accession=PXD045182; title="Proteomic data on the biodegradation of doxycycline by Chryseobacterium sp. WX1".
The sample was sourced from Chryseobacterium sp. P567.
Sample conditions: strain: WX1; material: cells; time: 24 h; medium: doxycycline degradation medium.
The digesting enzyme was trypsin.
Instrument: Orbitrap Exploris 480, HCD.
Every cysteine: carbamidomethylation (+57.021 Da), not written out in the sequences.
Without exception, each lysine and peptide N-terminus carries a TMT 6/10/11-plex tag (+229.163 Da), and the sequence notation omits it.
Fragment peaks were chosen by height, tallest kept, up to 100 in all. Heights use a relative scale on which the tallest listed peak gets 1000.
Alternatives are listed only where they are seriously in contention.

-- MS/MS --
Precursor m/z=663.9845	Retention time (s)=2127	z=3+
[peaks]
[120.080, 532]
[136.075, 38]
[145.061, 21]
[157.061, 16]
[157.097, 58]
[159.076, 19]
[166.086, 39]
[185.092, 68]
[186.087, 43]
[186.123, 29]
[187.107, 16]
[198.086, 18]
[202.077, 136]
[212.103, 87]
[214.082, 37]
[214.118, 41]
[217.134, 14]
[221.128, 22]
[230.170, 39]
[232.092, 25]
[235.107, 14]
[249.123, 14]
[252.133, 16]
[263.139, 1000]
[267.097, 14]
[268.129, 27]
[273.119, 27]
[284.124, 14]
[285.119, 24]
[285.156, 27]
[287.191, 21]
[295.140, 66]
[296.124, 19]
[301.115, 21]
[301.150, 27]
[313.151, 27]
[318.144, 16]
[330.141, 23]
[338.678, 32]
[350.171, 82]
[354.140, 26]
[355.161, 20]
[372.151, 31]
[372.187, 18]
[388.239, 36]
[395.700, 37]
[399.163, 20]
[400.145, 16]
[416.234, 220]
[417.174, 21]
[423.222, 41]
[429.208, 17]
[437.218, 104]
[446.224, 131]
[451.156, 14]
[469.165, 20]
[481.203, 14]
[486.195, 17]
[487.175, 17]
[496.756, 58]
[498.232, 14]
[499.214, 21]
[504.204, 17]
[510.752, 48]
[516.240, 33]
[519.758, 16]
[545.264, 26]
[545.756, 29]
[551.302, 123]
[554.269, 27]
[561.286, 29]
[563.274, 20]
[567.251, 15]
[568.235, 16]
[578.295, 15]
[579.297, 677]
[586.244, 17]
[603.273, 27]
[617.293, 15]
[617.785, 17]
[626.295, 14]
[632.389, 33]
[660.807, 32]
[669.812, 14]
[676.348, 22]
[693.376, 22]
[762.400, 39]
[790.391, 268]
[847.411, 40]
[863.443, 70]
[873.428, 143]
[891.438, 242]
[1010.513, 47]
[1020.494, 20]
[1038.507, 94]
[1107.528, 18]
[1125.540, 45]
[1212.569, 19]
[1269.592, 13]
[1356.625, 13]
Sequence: GEYPNTFSSGSANVSPF (prob. 0.99)
Molecular formula: C86[13C]4H129N20[15N]O30 | Calculated mass: 1988.9319 Da | Precursor mass error: -0.1 ppm | Share of listed intensity explained: 76% | Precursor neutral mass: 1988.932 Da | Residues whose order the peaks leave open: A12-V14
Labelled peaks: [(120.080, "immonium F"), (136.075, "immonium Y"), (145.061, "int SG"), (157.097, "int SP-CO"), (159.076, "int SA"), (166.086, "y1"), (185.092, "int SP"), (186.087, "int AN"), (186.123, "int NV-CO"), (187.107, "int VS"), (212.103, "int PN"), (214.082, "int SSG-H2O"), (214.118, "int NV"), (221.128, "int TF-CO"), (230.170, "whole tag"), (232.092, "int SSG"), (235.107, "int FS"), (249.123, "int TF"), (263.139, "y2"), (273.119, "int SAN"), (285.156, "int ANV"), (287.191, "b1"), (295.140, "int PNT-H2O"), (301.150, "int NVS"), (313.151, "int PNT"), (330.141, "int GSAN"), (350.171, "y3"), (372.187, "int SANV"), (388.239, "a2"), (416.234, "b2"), (504.204, "int EYPN"), (551.302, "a3"), (561.286, "b3-H2O"), (579.297, "b3"), (617.293, "y6-NH3"), (676.348, "b4"), (762.400, "a5"), (790.391, "b5"), (863.443, "a6"), (873.428, "b6-H2O"), (891.438, "b6"), (1010.513, "a7"), (1020.494, "b7-H2O"), (1038.507, "b7"), (1107.528, "b8-H2O"), (1125.540, "b8"), (1212.569, "b9"), (1269.592, "b10"), (1356.625, "b11")]